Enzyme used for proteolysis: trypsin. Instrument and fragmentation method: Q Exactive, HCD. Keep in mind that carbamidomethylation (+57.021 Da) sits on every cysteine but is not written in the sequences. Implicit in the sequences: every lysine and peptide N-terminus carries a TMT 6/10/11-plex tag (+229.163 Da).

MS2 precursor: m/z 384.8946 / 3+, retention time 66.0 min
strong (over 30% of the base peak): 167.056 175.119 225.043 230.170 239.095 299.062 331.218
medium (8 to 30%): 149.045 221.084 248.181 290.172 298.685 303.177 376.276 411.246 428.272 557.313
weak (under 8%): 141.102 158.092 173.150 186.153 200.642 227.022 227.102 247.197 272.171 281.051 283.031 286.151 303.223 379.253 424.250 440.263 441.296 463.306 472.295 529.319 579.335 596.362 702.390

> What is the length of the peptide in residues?
Peptide length = 8 residues.

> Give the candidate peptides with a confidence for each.
TPEPAPRR (strong)

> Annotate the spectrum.
* 175.119 = y(1) +R
* 596.362 = y(5)
* 298.685 = y(5)^2
* 331.218 = b(1) +T
* 428.272 = b(2) +P
* 557.313 = b(3) +E
* 158.092 = y(1)-NH3
* 411.246 = y(3)-NH3
* 579.335 = y(5)-NH3
* 290.172 = y(5)-NH3^2
* 303.223 = a(1)
* 529.319 = a(3)
* 230.170 = tag ion